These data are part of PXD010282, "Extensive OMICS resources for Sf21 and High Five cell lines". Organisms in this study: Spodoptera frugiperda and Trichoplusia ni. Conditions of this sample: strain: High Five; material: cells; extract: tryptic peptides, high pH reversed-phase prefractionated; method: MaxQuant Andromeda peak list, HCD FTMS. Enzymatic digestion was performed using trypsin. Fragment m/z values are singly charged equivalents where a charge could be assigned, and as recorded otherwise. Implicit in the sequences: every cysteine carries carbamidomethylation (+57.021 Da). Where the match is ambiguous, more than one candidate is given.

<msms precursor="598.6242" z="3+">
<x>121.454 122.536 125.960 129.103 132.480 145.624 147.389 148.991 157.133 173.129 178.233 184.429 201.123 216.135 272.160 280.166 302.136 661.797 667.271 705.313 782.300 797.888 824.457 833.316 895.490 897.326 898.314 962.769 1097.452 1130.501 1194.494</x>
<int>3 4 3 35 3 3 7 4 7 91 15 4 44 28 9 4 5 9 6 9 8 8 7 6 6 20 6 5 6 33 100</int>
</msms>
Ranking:
* SLAISKPTVN(+0.98)DEDM(+15.99)TR 99%
Elemental formula: C73H124N20O30S
Calculated mass: 1792.8513 Da
Precursor error: -0.3 ppm
Cleavages seen: 8 of 15
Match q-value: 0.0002
Protein: vesicle-fusing ATPase (LOC113496395, A0A7E5VSR8)
Protein positions: 413-428
Species: Trichoplusia ni
Observed mass: 1792.851 Da
Ion assignments: y10 at 1194.494 | a2 at 173.129 | b2 at 201.123 | y10-CH4SO at 1130.501 | int SK at 216.135 | y7 at 897.326 | y12++ at 705.313 | y11++ at 661.797 | b3 at 272.160 | y6 at 782.300 | y5 at 667.271